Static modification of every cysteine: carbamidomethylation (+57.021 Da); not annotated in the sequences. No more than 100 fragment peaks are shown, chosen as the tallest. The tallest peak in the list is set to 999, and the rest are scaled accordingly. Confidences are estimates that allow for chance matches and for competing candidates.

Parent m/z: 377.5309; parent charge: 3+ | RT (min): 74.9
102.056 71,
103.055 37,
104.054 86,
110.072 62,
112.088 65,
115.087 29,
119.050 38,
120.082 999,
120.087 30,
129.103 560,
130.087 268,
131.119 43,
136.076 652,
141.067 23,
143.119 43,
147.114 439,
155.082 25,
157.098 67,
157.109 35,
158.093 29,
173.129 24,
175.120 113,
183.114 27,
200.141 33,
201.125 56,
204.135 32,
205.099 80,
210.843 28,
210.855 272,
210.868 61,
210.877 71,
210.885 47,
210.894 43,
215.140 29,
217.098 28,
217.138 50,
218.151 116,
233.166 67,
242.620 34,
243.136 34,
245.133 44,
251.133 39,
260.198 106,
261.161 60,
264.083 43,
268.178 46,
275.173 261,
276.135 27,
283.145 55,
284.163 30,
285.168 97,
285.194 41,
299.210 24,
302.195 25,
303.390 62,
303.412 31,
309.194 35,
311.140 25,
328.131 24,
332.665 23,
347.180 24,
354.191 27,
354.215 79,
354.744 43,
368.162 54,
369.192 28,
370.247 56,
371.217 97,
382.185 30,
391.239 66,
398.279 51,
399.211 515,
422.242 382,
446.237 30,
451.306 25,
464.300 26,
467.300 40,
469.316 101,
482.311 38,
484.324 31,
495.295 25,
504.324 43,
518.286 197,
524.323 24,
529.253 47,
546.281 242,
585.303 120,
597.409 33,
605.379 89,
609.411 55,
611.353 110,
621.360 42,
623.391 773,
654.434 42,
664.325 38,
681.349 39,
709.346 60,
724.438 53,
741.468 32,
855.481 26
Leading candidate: RQNFYFGAK
Confidence in the match: 99%
Modified residues: none
Matched intensity: 56%
Bond coverage: 7 of 8
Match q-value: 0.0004
Protein match: Proline dehydrogenase 1, mitochondrial (slgA, Q04499)
Residues: 500-508
Organism: Drosophila melanogaster
Measured neutral mass: 1129.571 Da
Residues the ladder does not order: R1-Q2
Annotation:
147.114  y1
218.151  y2
275.173  y3
422.242  y4
585.303  y5
285.168  b2
399.211  b3
546.281  b4
709.346  b5
129.103  y1-H2O
130.087  y1-NH3
200.141  y2-H2O
201.125  y2-NH3
382.185  b3-NH3
529.253  b4-NH3
371.217  a3
518.286  a4
681.349  a5
205.099  int FG
276.135  int FGA
283.145  int FY-CO
311.140  int FY
368.162  int YFG
112.088  R-NH3 immonium
120.082  F immonium
136.076  Y immonium

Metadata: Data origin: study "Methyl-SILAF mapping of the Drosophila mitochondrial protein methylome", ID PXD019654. The sample originates from Drosophila melanogaster. For digestion, trypsin was used. MS/MS fragmentation: HCD.